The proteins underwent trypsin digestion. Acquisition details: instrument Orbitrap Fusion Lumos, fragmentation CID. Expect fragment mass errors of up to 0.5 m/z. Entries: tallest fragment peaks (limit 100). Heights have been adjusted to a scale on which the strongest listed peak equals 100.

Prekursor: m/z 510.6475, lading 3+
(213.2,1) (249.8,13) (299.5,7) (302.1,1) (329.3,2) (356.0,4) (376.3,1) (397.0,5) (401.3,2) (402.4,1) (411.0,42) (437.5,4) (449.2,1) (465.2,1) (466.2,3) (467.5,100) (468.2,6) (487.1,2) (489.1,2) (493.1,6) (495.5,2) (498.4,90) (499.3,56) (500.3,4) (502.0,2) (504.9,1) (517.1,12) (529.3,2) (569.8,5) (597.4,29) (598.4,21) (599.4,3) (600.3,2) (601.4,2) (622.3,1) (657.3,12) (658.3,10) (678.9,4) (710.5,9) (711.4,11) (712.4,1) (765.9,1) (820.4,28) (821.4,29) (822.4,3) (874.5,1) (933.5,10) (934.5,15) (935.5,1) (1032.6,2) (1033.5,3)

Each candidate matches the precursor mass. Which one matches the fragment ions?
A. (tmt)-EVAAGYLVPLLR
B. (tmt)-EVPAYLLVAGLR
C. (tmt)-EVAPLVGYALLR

(tmt)-EVAAGYLVPLLR (A). In terms of matched b and y ions, the counts are 15 for A, 0 for B and 2 for C.

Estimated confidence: 99%
Fragment assignments:
| m/z | ion |
|---|---|
| 498.4 | y4 |
| 249.8 | y4(2+) |
| 597.4 | y5 +V |
| 710.5 | y6 +L |
| 356.0 | y6(2+) |
| 437.5 | y7(2+) +Y |
| 466.2 | y8(2+) +G |
| 529.3 | b3 +(tmt)-EVA |
| 657.3 | b5 +AG |
| 820.4 | b6 +Y |
| 411.0 | b6(2+) |
| 933.5 | b7 +L |
| 467.5 | b7(2+) |
| 1032.6 | b8 +V |
| 517.1 | b8(2+) |